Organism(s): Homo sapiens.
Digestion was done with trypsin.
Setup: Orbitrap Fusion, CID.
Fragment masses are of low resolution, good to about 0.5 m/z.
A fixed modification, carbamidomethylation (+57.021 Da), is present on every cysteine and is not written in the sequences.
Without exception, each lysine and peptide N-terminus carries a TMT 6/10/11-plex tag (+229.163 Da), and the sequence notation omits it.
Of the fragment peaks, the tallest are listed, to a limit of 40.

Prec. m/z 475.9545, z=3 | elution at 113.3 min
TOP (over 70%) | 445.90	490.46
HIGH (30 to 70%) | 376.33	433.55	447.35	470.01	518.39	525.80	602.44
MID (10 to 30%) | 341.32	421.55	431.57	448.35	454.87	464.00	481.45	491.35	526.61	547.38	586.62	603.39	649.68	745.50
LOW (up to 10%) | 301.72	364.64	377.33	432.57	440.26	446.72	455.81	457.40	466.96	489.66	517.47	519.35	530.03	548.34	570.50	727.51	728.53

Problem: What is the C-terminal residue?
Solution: The residue is lysine (K).

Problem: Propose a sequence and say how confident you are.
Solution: FAVPTYAAK (confidence 0.99)

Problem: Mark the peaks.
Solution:
  376.33 y1+
  447.35 y2+
  518.39 y3+
  341.32 y4++
  440.26 y6++
  547.38 b3+
  745.50 b5+
  454.87 b6++
  490.46 b7++
  727.51 b5-H2O+
  445.90 b6-H2O++
  525.80 b8++ or y8++
  470.01 prec-H2O+++
  548.34 b3+ M+1

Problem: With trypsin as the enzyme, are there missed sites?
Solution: No.